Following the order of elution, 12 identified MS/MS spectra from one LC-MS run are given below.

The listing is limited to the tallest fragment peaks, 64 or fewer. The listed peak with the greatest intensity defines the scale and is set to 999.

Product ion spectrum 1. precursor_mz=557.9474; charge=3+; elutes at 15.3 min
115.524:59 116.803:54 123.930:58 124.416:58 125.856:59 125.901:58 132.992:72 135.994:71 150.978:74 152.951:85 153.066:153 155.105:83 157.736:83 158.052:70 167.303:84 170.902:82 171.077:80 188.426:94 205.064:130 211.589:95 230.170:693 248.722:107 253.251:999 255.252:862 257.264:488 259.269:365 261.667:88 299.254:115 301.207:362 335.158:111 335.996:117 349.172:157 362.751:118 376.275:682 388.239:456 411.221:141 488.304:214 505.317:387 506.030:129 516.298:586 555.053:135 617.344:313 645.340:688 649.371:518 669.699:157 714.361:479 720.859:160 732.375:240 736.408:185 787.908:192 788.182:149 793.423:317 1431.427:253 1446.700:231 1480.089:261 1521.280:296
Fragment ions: 230.170 whole tag, 301.207 b(1), 376.275 y(1), 388.239 b(2), 488.304 a(3), 505.317 y(2), 516.298 b(3), 617.344 a(4), 645.340 b(4), 649.371 y(4), 714.361 b(5)-H2O, 732.375 b(5), 736.408 y(5), 793.423 y(6)
Leading candidate: [TMT6plex]-ASQESM[Oxidation]GSGSEK[TMT6plex]
Chance of being right: 99%
Lower-ranked matches: none

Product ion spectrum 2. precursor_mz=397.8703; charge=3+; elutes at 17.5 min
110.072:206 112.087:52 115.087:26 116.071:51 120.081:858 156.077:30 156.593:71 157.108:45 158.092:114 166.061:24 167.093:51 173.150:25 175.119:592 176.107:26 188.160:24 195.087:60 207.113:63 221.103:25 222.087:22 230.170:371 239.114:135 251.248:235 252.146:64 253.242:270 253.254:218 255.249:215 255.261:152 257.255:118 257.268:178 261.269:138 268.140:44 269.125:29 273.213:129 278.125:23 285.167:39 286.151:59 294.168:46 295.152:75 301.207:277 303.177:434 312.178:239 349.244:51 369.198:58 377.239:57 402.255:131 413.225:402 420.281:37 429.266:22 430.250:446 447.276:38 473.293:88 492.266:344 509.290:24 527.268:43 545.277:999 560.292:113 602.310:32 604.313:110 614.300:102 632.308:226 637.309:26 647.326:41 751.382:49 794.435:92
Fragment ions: 110.072 H immonium, 112.087 R-NH3 immonium, 120.081 F immonium, 156.593 y(2)^2, 157.108 y(1)-H2O, 158.092 y(1)-NH3, 175.119 y(1), 221.103 internal TH-H2O, 230.170 whole tag, 239.114 internal TH, 273.213 a(1), 294.168 y(2)-H2O, 295.152 y(2)-NH3, 301.207 b(1), 312.178 y(2), 402.255 a(2), 413.225 y(3), 430.250 b(2), 527.268 b(3)-H2O, 545.277 b(3), 560.292 y(4), 604.313 a(4), 614.300 b(4)-H2O, 632.308 b(4), 647.326 y(5)
Leading candidate: [TMT6plex]-AEDSFTHR
Chance of being right: 99%
Lower-ranked matches: none

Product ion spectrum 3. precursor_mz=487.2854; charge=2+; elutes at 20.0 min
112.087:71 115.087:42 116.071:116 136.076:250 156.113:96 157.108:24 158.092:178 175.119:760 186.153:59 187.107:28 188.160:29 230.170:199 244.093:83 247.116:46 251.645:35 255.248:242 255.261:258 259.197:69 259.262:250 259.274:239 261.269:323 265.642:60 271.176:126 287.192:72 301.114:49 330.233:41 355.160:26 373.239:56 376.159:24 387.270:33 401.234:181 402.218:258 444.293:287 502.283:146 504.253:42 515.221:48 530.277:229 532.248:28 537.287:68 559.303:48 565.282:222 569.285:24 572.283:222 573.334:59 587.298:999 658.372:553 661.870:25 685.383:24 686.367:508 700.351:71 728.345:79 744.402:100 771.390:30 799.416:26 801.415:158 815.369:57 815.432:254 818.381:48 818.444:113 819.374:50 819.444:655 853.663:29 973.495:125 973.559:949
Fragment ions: 112.087 R-NH3 immonium, 157.108 y(1)-H2O, 158.092 y(1)-NH3, 175.119 y(1), 230.170 whole tag, 259.197 a(1), 271.176 y(2)-NH3, 287.192 b(1), 301.114 internal NEG, 373.239 a(2), 387.270 y(3), 401.234 b(2), 444.293 y(4), 502.283 a(3), 530.277 b(3), 559.303 a(4), 569.285 b(4)-H2O, 573.334 y(5), 587.298 b(4), 658.372 a(5), 686.367 b(5), 973.559 precursor
Leading candidate: [TMT6plex]-GNEGVIR
Chance of being right: 99%
Lower-ranked matches: none

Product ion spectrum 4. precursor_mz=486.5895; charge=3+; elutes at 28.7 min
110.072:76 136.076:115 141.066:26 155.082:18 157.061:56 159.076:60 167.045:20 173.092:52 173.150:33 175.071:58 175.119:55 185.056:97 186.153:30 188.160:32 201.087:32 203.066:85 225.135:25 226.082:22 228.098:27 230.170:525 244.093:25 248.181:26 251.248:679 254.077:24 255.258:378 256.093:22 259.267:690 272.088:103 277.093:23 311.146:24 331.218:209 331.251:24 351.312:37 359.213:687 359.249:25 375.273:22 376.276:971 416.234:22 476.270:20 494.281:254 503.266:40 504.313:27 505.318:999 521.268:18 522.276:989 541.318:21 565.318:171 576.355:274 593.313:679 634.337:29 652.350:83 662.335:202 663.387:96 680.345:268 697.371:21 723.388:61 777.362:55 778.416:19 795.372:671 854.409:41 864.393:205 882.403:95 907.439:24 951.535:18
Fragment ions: 136.076 Y immonium, 141.066 internal AS-H2O, 159.076 internal AS, 173.092 internal AE-CO, 175.071 internal SD-CO, 185.056 internal SD-H2O, 201.087 internal AE, 203.066 internal SD, 230.170 whole tag, 331.218 a(1), 359.213 b(1), 359.249 y(1)-NH3, 376.276 y(1), 494.281 a(2), 505.318 y(2), 522.276 b(2), 565.318 a(3), 576.355 y(3), 593.313 b(3), 652.350 a(4), 662.335 b(4)-H2O, 663.387 y(4), 680.345 b(4), 777.362 b(5)-H2O, 778.416 y(5), 795.372 b(5), 854.409 a(6), 864.393 b(6)-H2O, 882.403 b(6)
Leading candidate: [TMT6plex]-EYASDSAEK[TMT6plex]
Chance of being right: 99%
Lower-ranked matches: none

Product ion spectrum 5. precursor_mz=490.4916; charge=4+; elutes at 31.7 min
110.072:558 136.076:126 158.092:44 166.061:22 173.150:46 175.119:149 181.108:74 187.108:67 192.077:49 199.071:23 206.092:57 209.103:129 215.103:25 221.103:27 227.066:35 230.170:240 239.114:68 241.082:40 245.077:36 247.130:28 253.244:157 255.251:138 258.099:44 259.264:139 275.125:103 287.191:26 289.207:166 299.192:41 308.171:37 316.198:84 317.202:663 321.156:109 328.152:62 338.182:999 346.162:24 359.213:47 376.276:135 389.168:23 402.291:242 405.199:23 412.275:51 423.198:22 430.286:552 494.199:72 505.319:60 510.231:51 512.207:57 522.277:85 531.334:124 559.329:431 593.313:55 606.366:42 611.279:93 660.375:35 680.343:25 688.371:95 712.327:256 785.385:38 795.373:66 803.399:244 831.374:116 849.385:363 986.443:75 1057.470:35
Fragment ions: 110.072 H immonium, 136.076 Y immonium, 158.092 y(1)-NH3, 175.119 y(1), 181.108 internal AH-CO, 187.108 internal DV-CO, 209.103 internal AH, 215.103 internal DV, 221.103 internal HT-H2O, 227.066 internal ED-H2O, 230.170 whole tag, 239.114 internal HT, 245.077 internal ED, 247.130 internal HH-CO, 275.125 internal HH, 289.207 a(1), 308.171 internal VAH, 317.202 b(1), 321.156 y(2)-NH3, 338.182 y(2), 346.162 internal AHH, 402.291 a(2), 412.275 b(2)-H2O, 423.198 internal DVAH, 430.286 b(2), 510.231 y(4), 531.334 a(3), 559.329 b(3), 611.279 y(5), 660.375 a(4), 688.371 b(4), 712.327 y(6), 785.385 b(5)-H2O, 803.399 b(5), 831.374 y(7)-H2O, 849.385 y(7), 986.443 y(8)
Leading candidate: [TMT6plex]-SLEEDVAHHTTGDYR
Chance of being right: 99%
Lower-ranked matches: none
Likely co-fragmented peptide: [TMT6plex]-EYASDATEK[TMT6plex]/3 at m/z 491.26, with 376.276 y(1), 505.319 y(2), 522.277 b(2), 593.313 b(3), 606.366 y(3), 680.343 b(4), 795.373 b(5)

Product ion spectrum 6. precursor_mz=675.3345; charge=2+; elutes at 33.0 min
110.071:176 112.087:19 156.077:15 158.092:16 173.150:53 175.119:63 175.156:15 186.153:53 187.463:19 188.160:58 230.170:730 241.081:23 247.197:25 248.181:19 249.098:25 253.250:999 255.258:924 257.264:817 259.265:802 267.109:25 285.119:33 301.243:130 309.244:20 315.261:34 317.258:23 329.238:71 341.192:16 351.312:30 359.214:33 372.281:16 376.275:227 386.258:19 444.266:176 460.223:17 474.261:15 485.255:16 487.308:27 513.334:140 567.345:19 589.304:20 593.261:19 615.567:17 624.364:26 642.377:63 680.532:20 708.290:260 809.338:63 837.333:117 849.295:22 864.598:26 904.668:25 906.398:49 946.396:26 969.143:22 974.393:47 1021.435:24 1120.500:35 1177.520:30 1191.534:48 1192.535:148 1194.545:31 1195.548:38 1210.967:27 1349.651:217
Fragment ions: 110.071 H immonium, 230.170 whole tag, 301.243 a(1), 329.238 b(1), 376.275 y(1), 444.266 b(2), 513.334 y(2), 593.261 b(3), 624.364 y(3)-H2O, 642.377 y(3), 708.290 b(4), 809.338 a(5), 837.333 b(5), 906.398 y(5), 946.396 a(6), 974.393 b(6), 1021.435 y(6), 1349.651 precursor
Leading candidate: [+229.1629]-VDC[+45.9877]DEHK[+229.1629]
Chance of being right: 90%
Lower-ranked matches: none

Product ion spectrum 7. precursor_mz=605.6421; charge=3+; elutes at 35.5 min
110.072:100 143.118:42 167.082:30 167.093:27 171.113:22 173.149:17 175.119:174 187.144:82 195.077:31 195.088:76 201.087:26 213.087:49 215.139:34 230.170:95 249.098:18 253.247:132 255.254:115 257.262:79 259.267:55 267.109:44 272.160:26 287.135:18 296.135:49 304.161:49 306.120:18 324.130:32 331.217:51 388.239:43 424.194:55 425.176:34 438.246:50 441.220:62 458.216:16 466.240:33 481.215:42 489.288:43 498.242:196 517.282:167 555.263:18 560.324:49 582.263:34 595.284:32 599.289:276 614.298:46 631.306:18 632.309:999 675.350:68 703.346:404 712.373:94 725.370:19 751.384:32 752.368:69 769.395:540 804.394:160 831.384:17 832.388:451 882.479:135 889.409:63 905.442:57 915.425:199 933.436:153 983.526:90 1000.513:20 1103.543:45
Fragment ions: 110.072 H immonium, 143.118 internal LG-CO, 167.093 internal GH-CO, 171.113 internal LG, 175.119 y(1), 187.144 internal TL-CO, 195.088 internal GH, 201.087 internal AE, 215.139 internal TL, 230.170 whole tag, 249.098 internal HE-H2O, 267.109 internal HE, 272.160 internal TLG, 287.135 y(2)-NH3, 296.135 internal TGH, 304.161 y(2), 306.120 internal GHE-H2O, 324.130 internal GHE, 331.217 b(1), 388.239 b(2), 424.194 y(3)-NH3, 425.176 internal TGHE, 441.220 y(3), 481.215 y(4)-NH3, 489.288 a(3), 498.242 y(4), 517.282 b(3), 582.263 y(5)-NH3, 599.289 y(5), 614.298 b(4)-H2O, 632.309 b(4), 675.350 a(5), 703.346 b(5), 712.373 y(6), 751.384 y(7)-H2O, 752.368 y(7)-NH3, 769.395 y(7), 804.394 a(6), 832.388 b(6), 882.479 y(8), 905.442 a(7), 915.425 b(7)-H2O, 933.436 b(7), 983.526 y(9), 1103.543 b(9)
Leading candidate: [TMT6plex]-TGEDAETLGLTGHER
Chance of being right: 99%
Lower-ranked matches: none

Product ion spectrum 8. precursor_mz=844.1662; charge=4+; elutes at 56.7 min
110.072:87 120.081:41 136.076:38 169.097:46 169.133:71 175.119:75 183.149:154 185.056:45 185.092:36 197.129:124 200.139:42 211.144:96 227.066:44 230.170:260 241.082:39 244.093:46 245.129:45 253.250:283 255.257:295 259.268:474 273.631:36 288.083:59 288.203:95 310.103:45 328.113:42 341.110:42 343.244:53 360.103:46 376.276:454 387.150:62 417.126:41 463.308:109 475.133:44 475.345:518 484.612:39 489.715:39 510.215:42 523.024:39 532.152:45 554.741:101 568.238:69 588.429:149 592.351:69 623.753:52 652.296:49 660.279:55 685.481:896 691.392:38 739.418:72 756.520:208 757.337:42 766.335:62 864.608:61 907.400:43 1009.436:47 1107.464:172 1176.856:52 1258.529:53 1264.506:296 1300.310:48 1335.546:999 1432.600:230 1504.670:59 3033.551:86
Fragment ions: 110.072 H immonium, 169.097 internal AP, 169.133 internal PV-CO, 183.149 internal PI-CO, 197.129 internal PV, 211.144 internal PI, 230.170 whole tag, 288.083 internal GDD, 343.244 y(4)^2, 360.103 internal DDE, 376.276 y(1), 387.150 internal VGDD, 417.126 internal GDDE, 475.133 internal DDED, 475.345 y(2), 568.238 b(9)^2, 588.429 y(3), 623.753 b(10)-H2O^2, 685.481 y(4), 756.520 y(5), 757.337 b(13)-H2O^2, 766.335 b(13)^2, 1264.506 b(10), 1335.546 b(11), 1432.600 b(12)
Leading candidate: [Acetyl]-ADPEHREEEEAPVVGDDEDTGAQVAPIVK[TMT6plex]
Chance of being right: 90%
Lower-ranked matches: none

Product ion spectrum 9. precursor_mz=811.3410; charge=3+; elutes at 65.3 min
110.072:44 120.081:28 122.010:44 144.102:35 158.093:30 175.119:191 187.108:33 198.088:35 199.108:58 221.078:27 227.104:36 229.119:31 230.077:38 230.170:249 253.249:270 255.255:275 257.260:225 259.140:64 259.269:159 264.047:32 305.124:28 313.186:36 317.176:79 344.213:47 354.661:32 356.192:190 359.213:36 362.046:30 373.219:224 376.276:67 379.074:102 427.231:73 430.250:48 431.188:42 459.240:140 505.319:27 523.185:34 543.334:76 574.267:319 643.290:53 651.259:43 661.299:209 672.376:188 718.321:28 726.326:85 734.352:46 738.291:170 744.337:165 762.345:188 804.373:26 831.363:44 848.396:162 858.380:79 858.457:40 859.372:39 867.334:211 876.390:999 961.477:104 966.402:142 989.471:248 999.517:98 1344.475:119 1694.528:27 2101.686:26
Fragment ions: 158.093 y(1)-NH3, 175.119 y(1), 199.108 internal PT, 227.104 internal EP, 229.119 internal VE, 230.077 internal ND, 230.170 whole tag, 259.140 y(2)-NH3, 264.047 internal C[+45.9877]N, 344.213 b(1), 356.192 y(3)-NH3, 373.219 y(3), 379.074 internal C[+45.9877]ND, 459.240 b(2), 574.267 b(3), 643.290 b(4)-H2O, 651.259 y(5), 661.299 b(4), 734.352 a(5), 738.291 y(6), 744.337 b(5)-H2O, 762.345 b(5), 848.396 a(6), 858.380 b(6)-H2O, 867.334 y(7), 876.390 b(6), 961.477 a(7), 966.402 y(8), 989.471 b(7), 1344.475 y(11)
Leading candidate: [+229.1629]-NDDSTNIVC[+45.9877]NDVESC[+45.9877]EPTR
Chance of being right: 90%
Lower-ranked matches: none

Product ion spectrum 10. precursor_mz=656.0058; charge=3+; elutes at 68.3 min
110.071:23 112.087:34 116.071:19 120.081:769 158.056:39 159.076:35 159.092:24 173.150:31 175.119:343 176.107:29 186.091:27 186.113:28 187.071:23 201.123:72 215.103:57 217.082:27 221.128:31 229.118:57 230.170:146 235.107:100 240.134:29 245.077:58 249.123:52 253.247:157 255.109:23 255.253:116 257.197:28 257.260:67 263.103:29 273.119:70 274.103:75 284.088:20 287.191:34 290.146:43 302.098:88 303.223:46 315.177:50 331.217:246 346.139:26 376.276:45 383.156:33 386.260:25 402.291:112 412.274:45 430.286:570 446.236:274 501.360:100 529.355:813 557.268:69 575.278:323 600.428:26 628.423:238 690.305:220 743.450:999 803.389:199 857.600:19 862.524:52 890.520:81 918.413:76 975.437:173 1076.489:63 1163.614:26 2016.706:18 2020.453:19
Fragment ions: 112.087 R-NH3 immonium, 120.081 F immonium, 159.076 internal TG, 175.119 y(1), 187.071 internal EG, 201.123 internal DL-CO, 215.103 internal VD, 217.082 internal DE-CO, 221.128 internal FT-CO, 229.118 internal DL, 230.170 whole tag, 235.107 internal DF-CO, 245.077 internal DE, 249.123 internal FT, 263.103 internal DF, 273.119 y(2)-NH3, 274.103 internal TGD, 284.088 internal DEG-H2O, 290.146 y(2), 302.098 internal DEG, 303.223 a(1), 331.217 b(1), 402.291 a(2), 412.274 b(2)-H2O, 430.286 b(2), 446.236 y(4), 501.360 a(3), 529.355 b(3), 557.268 y(5)-H2O, 575.278 y(5), 600.428 a(4), 628.423 b(4), 690.305 y(6), 743.450 b(5), 803.389 y(7), 862.524 a(6), 890.520 b(6), 918.413 y(8), 975.437 y(9), 1076.489 y(10), 1163.614 b(9)
Leading candidate: [TMT6plex]-TVVVDFTGDLDEGVDR
Chance of being right: 99%
Lower-ranked matches: none

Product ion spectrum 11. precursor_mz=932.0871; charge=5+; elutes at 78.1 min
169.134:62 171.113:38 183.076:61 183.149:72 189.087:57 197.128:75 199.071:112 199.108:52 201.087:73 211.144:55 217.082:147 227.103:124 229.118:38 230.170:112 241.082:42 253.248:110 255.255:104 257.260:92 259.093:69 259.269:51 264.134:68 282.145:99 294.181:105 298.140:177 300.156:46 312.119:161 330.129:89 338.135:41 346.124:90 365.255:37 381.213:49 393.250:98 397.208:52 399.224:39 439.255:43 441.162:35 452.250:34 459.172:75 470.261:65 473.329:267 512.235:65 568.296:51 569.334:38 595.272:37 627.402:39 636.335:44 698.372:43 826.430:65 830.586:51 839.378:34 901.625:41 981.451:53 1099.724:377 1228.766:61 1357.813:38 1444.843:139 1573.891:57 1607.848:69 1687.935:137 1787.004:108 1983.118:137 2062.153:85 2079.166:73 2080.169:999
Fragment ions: 169.134 internal PV-CO, 171.113 internal VA, 183.076 b(2)-H2O, 183.149 internal PI-CO, 189.087 internal SE-CO, 197.128 internal PV, 199.071 internal SE-H2O, 199.108 internal PT, 201.087 b(2), 211.144 internal PI, 217.082 internal SE, 227.103 internal EP, 229.118 internal VE, 230.170 whole tag, 241.082 internal EE-H2O, 259.093 internal EE, 282.145 internal PTT-H2O, 294.181 internal PPV, 298.140 internal PEA, 300.156 internal PTT, 312.119 b(3)-H2O, 330.129 b(3), 346.124 internal SEE, 393.250 internal PPVV, 397.208 internal PEAV, 399.224 internal PTTV, 439.255 internal PIVE, 441.162 b(4)-H2O, 459.172 b(4), 470.261 internal PTTVA, 473.329 y(2), 512.235 internal PEAVD, 568.296 internal PIVEE, 569.334 internal PTTVAV, 627.402 internal PTAK[TMT6plex], 636.335 internal PPVVNE, 830.586 y(3), 839.378 b(8)-H2O, 901.625 y(4), 1099.724 y(6), 1228.766 y(7), 1357.813 y(8), 1444.843 y(9), 1573.891 y(10), 1687.935 y(11), 1787.004 y(12), 1983.118 y(14), 2062.153 y(15)-H2O, 2080.169 y(15)
Leading candidate: [Acetyl]-ASEEPTTVAVEQPIVEEPEAVDTLPPVVNESEEPTAK[TMT6plex]PK[TMT6plex]
Chance of being right: 90%
Lower-ranked matches: none

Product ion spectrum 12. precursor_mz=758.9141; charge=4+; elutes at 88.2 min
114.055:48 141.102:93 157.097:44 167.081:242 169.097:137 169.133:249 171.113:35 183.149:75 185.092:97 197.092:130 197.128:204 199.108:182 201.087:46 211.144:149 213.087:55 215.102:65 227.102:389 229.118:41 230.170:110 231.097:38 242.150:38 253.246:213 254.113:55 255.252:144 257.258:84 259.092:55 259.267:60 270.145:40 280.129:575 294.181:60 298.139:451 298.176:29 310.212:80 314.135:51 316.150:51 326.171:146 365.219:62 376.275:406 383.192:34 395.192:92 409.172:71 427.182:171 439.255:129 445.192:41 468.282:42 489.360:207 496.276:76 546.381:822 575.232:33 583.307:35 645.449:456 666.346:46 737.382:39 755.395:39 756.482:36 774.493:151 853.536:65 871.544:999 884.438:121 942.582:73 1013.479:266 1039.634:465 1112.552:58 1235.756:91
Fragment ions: 114.055 b(1), 141.102 internal PA-CO, 157.097 internal VG, 169.097 internal PA, 169.133 internal VP-CO, 171.113 internal VA, 183.149 internal PL-CO, 197.092 b(2)-H2O, 197.128 internal VP, 199.108 internal EP-CO, 201.087 internal AE, 211.144 internal PL, 213.087 internal TE-H2O, 215.102 b(2), 227.102 internal EP, 229.118 internal VE, 230.170 whole tag, 231.097 internal TE, 242.150 internal VAA, 259.092 internal EE, 294.181 internal PVP, 298.139 b(3)-H2O, 310.212 internal PLV, 316.150 b(3), 326.171 internal PEV, 365.219 internal PVPA, 376.275 y(1), 383.192 internal PEVG, 395.192 internal PAPE, 427.182 b(4)-H2O, 439.255 internal EPLV, 445.192 b(4), 489.360 y(2), 496.276 internal PLVEG, 546.381 y(3), 583.307 internal PLVEGS, 645.449 y(4), 756.482 y(5)-H2O, 774.493 y(5), 853.536 y(6)-H2O, 871.544 y(6), 942.582 y(7), 1039.634 y(8), 1235.756 y(10)
Leading candidate: [Acetyl]-ATTEPLVEGSTAEEVAAVPVPAPEVGLK[TMT6plex]
Chance of being right: 90%
Lower-ranked matches: none

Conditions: Sampled organism(s): Lathyrus oleraceus subsp. oleraceus. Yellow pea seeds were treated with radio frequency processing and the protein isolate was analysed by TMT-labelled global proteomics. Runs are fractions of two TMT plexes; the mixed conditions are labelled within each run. Recorded for this sample: material: seed protein isolate. Protein cleavage by trypsin. MS instrument: Q Exactive.